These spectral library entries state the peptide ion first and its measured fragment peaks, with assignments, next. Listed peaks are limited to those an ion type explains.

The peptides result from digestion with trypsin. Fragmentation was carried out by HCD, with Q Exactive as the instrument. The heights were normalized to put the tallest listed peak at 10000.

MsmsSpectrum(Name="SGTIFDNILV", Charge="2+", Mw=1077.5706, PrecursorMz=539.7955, msms=[(86.10, 10000, "Imm-L/I"), (87.06, 120, "Imm-N"), (118.09, 2844, "y(1)"), (120.08, 261, "Imm-F"), (145.06, 170, "b(2)"), (199.18, 130, "int(IL-CO)"), (218.11, 140, "a(3)"), (227.18, 120, "int(IL)"), (228.10, 586, "b(3)-H2O"), (228.14, 204, "int(NI)"), (230.08, 302, "int(DN)"), (231.17, 1764, "y(2)"), (246.11, 663, "b(3)"), (263.10, 150, "int(FD)"), (331.20, 290, "a(4)"), (341.18, 472, "b(4)-H2O"), (341.22, 138, "int(NIL)"), (343.16, 472, "int(DNI)"), (359.20, 240, "b(4)"), (376.19, 122, "int(IFD)"), (377.15, 528, "int(FDN)"), (456.25, 107, "int(DNIL)"), (488.25, 246, "b(5)-H2O"), (490.23, 597, "int(IFDN)"), (506.26, 207, "b(5)"), (603.28, 210, "b(6)-H2O"), (621.29, 148, "b(6)"), (717.32, 1013, "b(7)-H2O"), (718.31, 745, "b(7)-NH3"), (735.34, 490, "b(7)"), (830.41, 1418, "b(8)-H2O"), (831.40, 667, "b(8)-NH3"), (848.42, 1088, "b(8)")])
Confidence: confident

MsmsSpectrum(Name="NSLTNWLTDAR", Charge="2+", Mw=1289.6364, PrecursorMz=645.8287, msms=[(159.09, 1377, "Imm-W"), (173.13, 1415, "int(SL-CO)"), (174.09, 1748, "a(2)"), (175.12, 1334, "y(1)"), (184.07, 683, "b(2)-H2O"), (187.14, 810, "int(LT-CO)"), (197.13, 799, "int(LT-H2O)"), (201.12, 887, "int(SL)"), (202.08, 4055, "b(2)"), (215.14, 1324, "int(LT)"), (216.10, 720, "int(TN)"), (246.16, 5845, "y(2)"), (297.16, 2283, "b(3)-H2O"), (298.14, 756, "b(3)-NH3"), (315.17, 3713, "b(3)"), (361.18, 707, "y(3)"), (398.21, 649, "b(4)-H2O"), (416.22, 1177, "b(4)"), (462.23, 2576, "y(4)"), (536.28, 670, "y(9)-H2O^2+"), (545.29, 475, "y(9)^2+"), (575.32, 4441, "y(5)"), (579.80, 614, "y(10)-H2O^2+"), (761.40, 3870, "y(6)"), (875.44, 5293, "y(7)"), (959.46, 924, "y(8)-NH3"), (976.49, 10000, "y(8)"), (1089.58, 2080, "y(9)")])
Confidence: confident